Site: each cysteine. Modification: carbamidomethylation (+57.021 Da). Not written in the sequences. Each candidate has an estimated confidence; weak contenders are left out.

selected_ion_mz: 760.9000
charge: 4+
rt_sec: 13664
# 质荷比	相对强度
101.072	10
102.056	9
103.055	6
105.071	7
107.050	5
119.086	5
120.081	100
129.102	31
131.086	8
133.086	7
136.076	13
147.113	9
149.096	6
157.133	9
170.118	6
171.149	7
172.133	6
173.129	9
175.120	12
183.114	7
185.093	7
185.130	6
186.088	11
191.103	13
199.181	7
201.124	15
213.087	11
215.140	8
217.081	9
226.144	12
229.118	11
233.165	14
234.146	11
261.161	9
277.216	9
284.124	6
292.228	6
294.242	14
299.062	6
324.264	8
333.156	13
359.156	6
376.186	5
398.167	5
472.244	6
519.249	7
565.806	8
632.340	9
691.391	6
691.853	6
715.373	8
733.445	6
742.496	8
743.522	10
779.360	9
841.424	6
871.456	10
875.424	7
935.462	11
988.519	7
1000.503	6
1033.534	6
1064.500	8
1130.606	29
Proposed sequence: LFKNQEDLLSEFGQFLPDANSSVLLSK selected as M+1
Assignment confidence: 0.90
Other candidates: none
Molecular formula: C138H215N33O44; Explained intensity: 41%; Backbone bonds with an ion: 7 of 26; Source protein: Paired amphipathic helix protein Sin3a (SIN3A, Q96ST3); Residues whose order the peaks leave open: L1-F2, K3-D7, L9-L16, P17-N20, S21-L25
Assigned peaks: 101.072 Q immonium; 102.056 E immonium; 120.081 F immonium; 129.102 y(1)-18; 147.113 y(1); 233.165 a(2); 234.146 y(2); 261.161 b(2); 284.124 internal PDA; 333.156 internal FGQ; 398.167 internal PDAN; 565.806 y(11)(2+); 733.445 y(7); 875.424 b(7); 988.519 b(8); 1130.606 y(11)

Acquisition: This sample is of Homo sapiens origin. Peptides were produced with trypsin as the protease. Fragmentation used: HCD.